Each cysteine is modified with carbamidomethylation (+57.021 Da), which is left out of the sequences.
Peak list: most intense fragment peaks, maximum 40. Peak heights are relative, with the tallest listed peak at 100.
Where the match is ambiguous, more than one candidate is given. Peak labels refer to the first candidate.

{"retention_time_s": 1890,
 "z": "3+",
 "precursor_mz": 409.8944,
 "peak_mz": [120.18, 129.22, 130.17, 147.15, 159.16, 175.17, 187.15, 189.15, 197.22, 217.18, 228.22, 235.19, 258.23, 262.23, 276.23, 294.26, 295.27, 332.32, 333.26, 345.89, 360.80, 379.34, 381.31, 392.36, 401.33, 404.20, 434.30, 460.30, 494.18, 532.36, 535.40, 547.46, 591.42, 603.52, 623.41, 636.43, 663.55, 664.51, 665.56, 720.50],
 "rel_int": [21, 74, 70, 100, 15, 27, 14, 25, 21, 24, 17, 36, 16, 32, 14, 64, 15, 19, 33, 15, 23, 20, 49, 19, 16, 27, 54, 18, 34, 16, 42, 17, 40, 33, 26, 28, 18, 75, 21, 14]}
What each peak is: 147.15 y1 +K | 276.23 y2 +E | 333.26 y3 +G | 434.30 y4 +T | 547.46 y5 +L | 494.18 y9 2+ | 129.22 y1-H2O | 258.23 y2-H2O | 332.32 b6-H2O 2+ | 532.36 b10-H2O 2+ | 404.20 prec-H2O 3+
Matches: {"QLRPGELTGEK": "99%"}
PTMs: none; Elemental formula: C52H90N16O18; Calculated monoisotopic mass: 1226.6619 Da; Matched intensity: 32%; Backbone bonds with an ion: 6 of 10; From protein: Transcription-repair-coupling factor (mfd, Q9RU62); Organism: Deinococcus radiodurans; Order taken from the database: Q1-L2, R3-E6

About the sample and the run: Sample organism: Deinococcus radiodurans R1 = ATCC 13939 = DSM 20539. Recorded for this sample: strain: R1 (ATCC 13939); material: whole-cell lysate; genotype: wild type; treatment: 8-oxoG-modified RNA bait; medium: TGY; time: harvested at OD600 0.8; extract: RNA affinity pull-down eluate. Digestion protease: trypsin. Frag. method: HCD. Fragment m/z values are accurate only to about 0.5.